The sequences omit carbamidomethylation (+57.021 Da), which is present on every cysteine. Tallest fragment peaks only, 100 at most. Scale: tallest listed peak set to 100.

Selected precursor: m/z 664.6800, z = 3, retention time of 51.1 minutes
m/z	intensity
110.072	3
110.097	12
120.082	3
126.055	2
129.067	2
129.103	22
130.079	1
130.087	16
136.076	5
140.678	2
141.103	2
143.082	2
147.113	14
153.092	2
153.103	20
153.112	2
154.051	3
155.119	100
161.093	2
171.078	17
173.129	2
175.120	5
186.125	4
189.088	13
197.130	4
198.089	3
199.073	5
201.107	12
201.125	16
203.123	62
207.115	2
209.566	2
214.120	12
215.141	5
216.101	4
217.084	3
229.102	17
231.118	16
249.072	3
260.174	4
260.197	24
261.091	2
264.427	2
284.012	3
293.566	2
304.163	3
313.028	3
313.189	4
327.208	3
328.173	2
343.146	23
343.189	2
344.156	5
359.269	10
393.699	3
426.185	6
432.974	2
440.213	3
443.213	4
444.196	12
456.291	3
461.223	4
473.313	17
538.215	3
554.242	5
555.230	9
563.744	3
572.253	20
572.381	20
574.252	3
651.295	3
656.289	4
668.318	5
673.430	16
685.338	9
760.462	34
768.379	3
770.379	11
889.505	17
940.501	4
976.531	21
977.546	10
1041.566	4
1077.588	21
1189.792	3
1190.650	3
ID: VMPMNTQLTSESTVNVLK
Certainty: confident
Formula: C84H146N22O29S2; Precursor error: +5.7 ppm; Share of listed intensity explained: 48%; Source protein: Voltage-dependent calcium channel gamma-5 subunit (CACNG5, Q9UF02); Location: 78-95; Observed mass: 1991.018 Da
Ion assignments:
147.113 → y1
260.197 → y2
359.269 → y3
473.313 → y4
572.381 → y5
673.430 → y6
760.462 → y7
889.505 → y8
976.531 → y9
1077.588 → y10
231.118 → b2
328.173 → b3
129.103 → y1-H2O
130.087 → y1-NH3
656.289 → b6-H2O
203.123 → a2
313.189 → internal VNV
327.208 → internal NVL
343.146 → internal PMN
444.196 → internal PMNT
572.253 → internal PMNTQ
685.338 → internal PMNTQL

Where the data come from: Sample source (organism): Homo sapiens. MS/MS fragmentation: HCD.